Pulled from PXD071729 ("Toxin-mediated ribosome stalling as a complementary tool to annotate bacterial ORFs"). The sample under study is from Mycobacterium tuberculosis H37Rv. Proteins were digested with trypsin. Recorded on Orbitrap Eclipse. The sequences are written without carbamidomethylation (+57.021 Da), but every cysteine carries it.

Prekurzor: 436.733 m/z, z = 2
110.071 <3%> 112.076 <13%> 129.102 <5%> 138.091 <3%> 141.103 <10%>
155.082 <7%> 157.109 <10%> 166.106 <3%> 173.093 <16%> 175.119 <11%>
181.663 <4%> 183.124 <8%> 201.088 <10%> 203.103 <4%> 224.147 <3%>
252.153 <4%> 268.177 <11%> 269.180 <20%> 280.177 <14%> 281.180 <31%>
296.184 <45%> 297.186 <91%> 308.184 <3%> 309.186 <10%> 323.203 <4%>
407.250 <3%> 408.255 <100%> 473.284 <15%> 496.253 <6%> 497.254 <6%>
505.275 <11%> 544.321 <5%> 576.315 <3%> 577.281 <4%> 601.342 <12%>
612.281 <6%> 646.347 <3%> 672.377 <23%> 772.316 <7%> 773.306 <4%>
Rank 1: AEAGAGAAVR, probability 0.99
Formula: C35H61N13O13
Theoretical neutral mass: 871.4512 Da
Explained intensity: 19%
Bond coverage: 5 of 9
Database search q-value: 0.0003
Protein match: Cytidine deaminase (Rv2365c, O05833)
Position in protein: 30-39
Neutral mass: 871.451 Da
Order not fixed by the main ion series: A1-E2, G6-V9
Fragment annotation: {"y1-H2O": 157.109, "a2": 173.093, "y1": 175.119, "b2": 201.088, "y5": 473.284, "y6": 544.321, "y7": 601.342, "y8": 672.377}